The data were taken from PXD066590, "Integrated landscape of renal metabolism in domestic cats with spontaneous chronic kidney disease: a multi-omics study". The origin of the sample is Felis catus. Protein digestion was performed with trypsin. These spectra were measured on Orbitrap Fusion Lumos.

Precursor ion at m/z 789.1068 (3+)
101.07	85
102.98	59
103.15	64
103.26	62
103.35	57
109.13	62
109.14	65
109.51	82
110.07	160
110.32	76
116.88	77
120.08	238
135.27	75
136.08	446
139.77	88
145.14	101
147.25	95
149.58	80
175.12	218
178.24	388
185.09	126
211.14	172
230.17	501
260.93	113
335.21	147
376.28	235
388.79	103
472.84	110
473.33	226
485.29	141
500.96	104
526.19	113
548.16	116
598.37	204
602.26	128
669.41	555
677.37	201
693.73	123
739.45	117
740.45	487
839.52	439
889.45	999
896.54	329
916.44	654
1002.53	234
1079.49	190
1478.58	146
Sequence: [TMT6plex]-SPALAAVGPIEQLPDFNQIR [99%]
PTMs: a TMT 6/10/11-plex tag on the N-terminus
Monoisotopic mass: 2364.3004 Da
Error: -0.8 ppm
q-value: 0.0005
Protein: Mitochondrial-processing peptidase subunit beta (PMPCB, A0ABI7XW46)
Neutral mass: 2364.299 Da
Fragment assignments:
101.07	85 (Imm-Q)
102.98	59 (none)
103.15	64 (none)
103.26	62 (none)
103.35	57 (none)
109.13	62 (none)
109.14	65 (none)
109.51	82 (none)
110.07	160 (none)
110.32	76 (none)
116.88	77 (none)
120.08	238 (Imm-F)
135.27	75 (none)
136.08	446 (none)
139.77	88 (none)
145.14	101 (none)
147.25	95 (none)
149.58	80 (none)
175.12	218 (y(1))
178.24	388 (none)
185.09	126 (none)
211.14	172 (int PI)
230.17	501 (intact tag)
260.93	113 (none)
335.21	147 (none)
376.28	235 (none)
388.79	103 (none)
472.84	110 (none)
473.33	226 (none)
485.29	141 (b(3))
500.96	104 (none)
526.19	113 (none)
548.16	116 (none)
598.37	204 (b(4))
602.26	128 (int PDFNQ)
669.41	555 (b(5))
677.37	201 (y(5))
693.73	123 (none)
739.45	117 (none)
740.45	487 (b(6))
839.52	439 (b(7))
889.45	999 (y(7))
896.54	329 (b(8))
916.44	654 (none)
1002.53	234 (y(8))
1079.49	190 (none)
1478.58	146 (none)